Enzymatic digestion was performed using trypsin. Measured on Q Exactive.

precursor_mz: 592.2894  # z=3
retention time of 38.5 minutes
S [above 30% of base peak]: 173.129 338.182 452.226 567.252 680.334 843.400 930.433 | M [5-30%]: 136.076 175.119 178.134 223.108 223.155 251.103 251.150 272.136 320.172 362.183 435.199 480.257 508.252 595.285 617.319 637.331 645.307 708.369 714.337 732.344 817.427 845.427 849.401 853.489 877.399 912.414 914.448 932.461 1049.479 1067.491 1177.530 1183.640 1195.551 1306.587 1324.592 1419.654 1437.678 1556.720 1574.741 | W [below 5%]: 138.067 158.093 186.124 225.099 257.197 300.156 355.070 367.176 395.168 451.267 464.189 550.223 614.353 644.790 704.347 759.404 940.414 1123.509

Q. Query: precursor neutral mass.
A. The m/z less the proton mass (1.00728), all multiplied by 3, is 1773.846 Da.

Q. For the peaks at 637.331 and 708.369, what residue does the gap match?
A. They sit 71.038 apart, and that matches alanine (A) (residue mass 71.037).

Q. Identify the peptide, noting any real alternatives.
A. SLHIEGAHSYIDYNR
P(correct): 99%

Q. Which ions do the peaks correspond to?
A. 136.076 = imm. Y, 158.093 = y1-NH3, 173.129 = a2, 175.119 = y1, 223.108 = SY-CO internal, 223.155 = LH-CO internal, 225.099 = HS internal, 251.103 = SY internal, 251.150 = LH internal, 272.136 = y2-NH3, 300.156 = IEG internal, 320.172 = b3-H2O, 338.182 = b3, 395.168 = EGAH internal, 435.199 = y3-NH3, 451.267 = b4, 452.226 = y3, 550.223 = y4-NH3, 567.252 = y4, 637.331 = b6, 680.334 = y5, 708.369 = b7, 817.427 = a8, 843.400 = y6, 845.427 = b8, 912.414 = y7-H2O, 914.448 = b9-H2O, 930.433 = y7, 932.461 = b9, 1049.479 = y8-H2O, 1067.491 = y8, 1177.530 = y10-H2O, 1195.551 = y10, 1306.587 = y11-H2O, 1324.592 = y11, 1437.678 = y12, 1556.720 = y13-H2O, 1574.741 = y13

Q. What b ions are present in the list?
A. b3, b4, b6, b7, b8 and b9.